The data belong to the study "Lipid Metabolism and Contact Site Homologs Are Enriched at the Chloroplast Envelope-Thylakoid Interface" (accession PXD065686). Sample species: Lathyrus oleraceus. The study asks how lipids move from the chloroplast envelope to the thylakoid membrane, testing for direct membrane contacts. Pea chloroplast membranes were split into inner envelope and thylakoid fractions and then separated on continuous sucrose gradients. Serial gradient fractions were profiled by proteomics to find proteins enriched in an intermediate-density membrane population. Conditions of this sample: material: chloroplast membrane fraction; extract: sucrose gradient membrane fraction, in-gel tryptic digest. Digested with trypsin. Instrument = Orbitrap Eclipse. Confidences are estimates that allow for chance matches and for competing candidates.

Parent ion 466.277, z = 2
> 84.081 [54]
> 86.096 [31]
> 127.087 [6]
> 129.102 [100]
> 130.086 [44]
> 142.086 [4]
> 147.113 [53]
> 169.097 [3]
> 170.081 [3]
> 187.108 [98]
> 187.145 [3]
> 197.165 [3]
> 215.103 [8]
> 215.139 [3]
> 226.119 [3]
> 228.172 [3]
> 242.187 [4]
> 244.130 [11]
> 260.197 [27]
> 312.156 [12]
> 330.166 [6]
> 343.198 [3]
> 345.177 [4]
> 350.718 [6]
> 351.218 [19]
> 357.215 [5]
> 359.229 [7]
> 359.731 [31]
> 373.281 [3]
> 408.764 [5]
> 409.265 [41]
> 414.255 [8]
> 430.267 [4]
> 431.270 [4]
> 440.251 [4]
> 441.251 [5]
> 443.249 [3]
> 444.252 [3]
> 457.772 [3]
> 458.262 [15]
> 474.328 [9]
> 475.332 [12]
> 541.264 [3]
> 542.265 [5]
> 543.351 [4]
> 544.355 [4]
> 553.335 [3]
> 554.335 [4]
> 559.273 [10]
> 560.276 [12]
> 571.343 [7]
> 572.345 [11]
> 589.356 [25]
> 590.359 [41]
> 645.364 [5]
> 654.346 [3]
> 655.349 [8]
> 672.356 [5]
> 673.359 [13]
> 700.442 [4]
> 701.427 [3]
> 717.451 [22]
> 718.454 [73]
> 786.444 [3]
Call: DVKDTILK (confidence 0.99)
Matched intensity: 60%; Bond coverage: 7 of 7; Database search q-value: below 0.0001; Neutral mass: 930.539 Da; Stretches of unproven order: none
Fragment assignments:
> 84.081 [54] <immonium K-NH3>
> 86.096 [31] <immonium L/I>
> 127.087 [6] <unknown>
> 129.102 [100] <y1-H2O>
> 130.086 [44] <y1-NH3>
> 142.086 [4] <unknown>
> 147.113 [53] <y1>
> 169.097 [3] <unknown>
> 170.081 [3] <unknown>
> 187.108 [98] <a2>
> 187.145 [3] <unknown>
> 197.165 [3] <unknown>
> 215.103 [8] <b2>
> 215.139 [3] <unknown>
> 226.119 [3] <unknown>
> 228.172 [3] <unknown>
> 242.187 [4] <y2-H2O>
> 244.130 [11] <unknown>
> 260.197 [27] <y2>
> 312.156 [12] <internal DTI-H2O>
> 330.166 [6] <internal DTI>
> 343.198 [3] <b3>
> 345.177 [4] <internal KDT>
> 350.718 [6] <y6-NH3^2>
> 351.218 [19] <unknown>
> 357.215 [5] <unknown>
> 359.229 [7] <y6^2>
> 359.731 [31] <unknown>
> 373.281 [3] <y3>
> 408.764 [5] <y7^2>
> 409.265 [41] <unknown>
> 414.255 [8] <unknown>
> 430.267 [4] <unknown>
> 431.270 [4] <unknown>
> 440.251 [4] <unknown>
> 441.251 [5] <unknown>
> 443.249 [3] <internal DTIL>
> 444.252 [3] <unknown>
> 457.772 [3] <unknown>
> 458.262 [15] <internal KDTI>
> 474.328 [9] <y4>
> 475.332 [12] <unknown>
> 541.264 [3] <b5-H2O>
> 542.265 [5] <unknown>
> 543.351 [4] <unknown>
> 544.355 [4] <unknown>
> 553.335 [3] <unknown>
> 554.335 [4] <unknown>
> 559.273 [10] <b5>
> 560.276 [12] <unknown>
> 571.343 [7] <y5-H2O>
> 572.345 [11] <unknown>
> 589.356 [25] <y5>
> 590.359 [41] <unknown>
> 645.364 [5] <unknown>
> 654.346 [3] <b6-H2O>
> 655.349 [8] <unknown>
> 672.356 [5] <b6>
> 673.359 [13] <unknown>
> 700.442 [4] <unknown>
> 701.427 [3] <unknown>
> 717.451 [22] <y6>
> 718.454 [73] <unknown>
> 786.444 [3] <unknown>